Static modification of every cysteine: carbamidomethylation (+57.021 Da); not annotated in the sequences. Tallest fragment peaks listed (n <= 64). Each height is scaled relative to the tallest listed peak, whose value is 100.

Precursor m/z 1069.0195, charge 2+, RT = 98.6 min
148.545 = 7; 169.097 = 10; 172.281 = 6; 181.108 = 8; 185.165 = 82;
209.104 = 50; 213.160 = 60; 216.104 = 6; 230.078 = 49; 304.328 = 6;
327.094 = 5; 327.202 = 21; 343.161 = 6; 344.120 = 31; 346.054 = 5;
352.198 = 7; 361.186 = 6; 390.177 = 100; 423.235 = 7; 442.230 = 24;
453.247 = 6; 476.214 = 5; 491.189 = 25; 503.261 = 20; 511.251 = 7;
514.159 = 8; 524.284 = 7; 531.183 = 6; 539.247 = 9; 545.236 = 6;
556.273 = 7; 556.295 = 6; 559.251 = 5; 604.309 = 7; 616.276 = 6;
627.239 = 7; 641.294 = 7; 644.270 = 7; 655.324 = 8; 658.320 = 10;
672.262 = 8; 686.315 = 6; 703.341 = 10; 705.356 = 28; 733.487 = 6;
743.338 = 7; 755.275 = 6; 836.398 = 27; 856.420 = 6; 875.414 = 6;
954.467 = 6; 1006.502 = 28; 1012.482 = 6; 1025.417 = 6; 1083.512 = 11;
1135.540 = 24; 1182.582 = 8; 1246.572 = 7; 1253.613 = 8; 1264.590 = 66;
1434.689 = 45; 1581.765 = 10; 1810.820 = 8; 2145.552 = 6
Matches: {"VINDNFGIEEGLMTTIHAY": 0.99}
Modified residues: none; Molecular formula: C95H145N23O31S; Error: +2.2 ppm; Share of listed intensity explained: 78%; Cleavages seen: 13 of 18; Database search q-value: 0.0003; Order taken from the database: V1-I2, G7-I8, G11-L12, H17-Y19
Fragment assignments:
| m/z | ion |
|---|---|
| 390.177 | y3 |
| 185.165 | a2 |
| 1264.590 | y11 |
| 213.160 | b2 |
| 209.104 | HA internal |
| 230.078 | ND internal |
| 1434.689 | y13 |
| 344.120 | NDN internal |
| 1006.502 | y9 |
| 705.356 | y6 |
| 836.398 | y7 |
| 491.189 | NDNF internal |
| 442.230 | b4 |
| 1135.540 | y10 |
| 327.202 | b3 |
| 503.261 | y4 |
| 1581.765 | y14 |
| 703.341 | b6 |
| 539.247 | b5-NH3 |
| 181.108 | HA-CO internal |
| 1810.820 | y16 |
| 743.338 | b7-NH3 |
| 556.273 | b5 |
| 352.198 | TIH internal |
| 604.309 | y5 |
| 1246.572 | y11-H2O |
| 423.235 | TIHA internal |
| 453.247 | TTIH internal |
| 343.161 | IND internal |
| 686.315 | b6-NH3 |
| 856.420 | b8-NH3 |

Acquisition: Proteins were subjected to digestion with trypsin. Acquisition instrument: Q Exactive.